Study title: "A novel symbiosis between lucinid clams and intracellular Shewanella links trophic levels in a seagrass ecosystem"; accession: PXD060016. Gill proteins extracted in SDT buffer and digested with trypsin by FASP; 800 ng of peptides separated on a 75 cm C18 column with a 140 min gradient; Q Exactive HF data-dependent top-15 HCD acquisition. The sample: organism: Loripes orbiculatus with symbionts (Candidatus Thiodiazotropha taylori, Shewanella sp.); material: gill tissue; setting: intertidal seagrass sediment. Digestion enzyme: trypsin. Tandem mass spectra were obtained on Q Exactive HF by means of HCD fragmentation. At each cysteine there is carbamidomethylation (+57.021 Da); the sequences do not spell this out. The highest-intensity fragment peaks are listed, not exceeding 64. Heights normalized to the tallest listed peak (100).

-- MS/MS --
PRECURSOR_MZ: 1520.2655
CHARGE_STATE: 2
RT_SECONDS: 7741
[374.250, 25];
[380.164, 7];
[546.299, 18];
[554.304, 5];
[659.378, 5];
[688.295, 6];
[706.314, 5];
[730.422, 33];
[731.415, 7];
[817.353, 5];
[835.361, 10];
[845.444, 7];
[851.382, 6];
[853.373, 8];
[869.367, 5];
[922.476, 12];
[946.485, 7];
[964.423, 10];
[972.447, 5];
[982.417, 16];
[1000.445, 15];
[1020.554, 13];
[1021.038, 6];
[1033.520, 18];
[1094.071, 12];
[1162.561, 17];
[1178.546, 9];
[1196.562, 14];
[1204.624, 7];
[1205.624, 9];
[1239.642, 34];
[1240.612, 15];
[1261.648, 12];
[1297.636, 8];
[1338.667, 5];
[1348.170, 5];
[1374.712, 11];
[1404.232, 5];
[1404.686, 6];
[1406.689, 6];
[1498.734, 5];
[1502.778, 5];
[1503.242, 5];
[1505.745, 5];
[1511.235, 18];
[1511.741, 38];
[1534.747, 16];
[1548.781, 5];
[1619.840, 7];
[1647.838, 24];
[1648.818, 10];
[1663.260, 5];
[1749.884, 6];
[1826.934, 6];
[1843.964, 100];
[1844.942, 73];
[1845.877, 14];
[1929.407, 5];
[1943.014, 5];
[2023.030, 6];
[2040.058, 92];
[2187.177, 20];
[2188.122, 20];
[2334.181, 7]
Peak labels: 374.250 y3 | 546.299 y5 | 659.378 y6 | 688.295 b7-H2O | 706.314 b7 | 730.422 y7 | 835.361 b8-H2O | 845.444 y8 | 853.373 b8 | 922.476 y17²⁺ | 946.485 y9 | 972.447 a9 | 982.417 b9-H2O | 1000.445 b9 | 1020.554 y19²⁺ | 1033.520 y10 | 1094.071 y20²⁺ | 1162.561 y11 | 1178.546 b11-H2O | 1196.562 b11 | 1239.642 y23²⁺ | 1261.648 y12 | 1338.667 y25-H2O²⁺ | 1374.712 y13 | 1404.232 y26²⁺ | 1505.745 b14 | 1511.235 parent-H2O²⁺ | 1511.741 parent-NH3²⁺ | 1534.747 y14 | 1647.838 y15 | 1826.934 y17-NH3 | 1843.964 y17 | 1943.014 y18 | 2023.030 y19-NH3 | 2040.058 y19 | 2187.177 y20 | 2334.181 y21
Candidate: MTLTDGSFFPVPVLCLVESTDAIGDAKR, probability 99%
PTMs: only the fixed ones
Precursor error: +2.4 ppm
Bond coverage: 19 of 27
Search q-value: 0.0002
From protein: Sulfate adenylyltransferase (JAZ07_04340, A0A9E4KAT1)
Residues: 71-98
Observed mass: 3038.516 Da
Order not fixed by the main ion series: M1-T2, L3-D5, G6-S7, P12-V13, G24-D25, A26-R28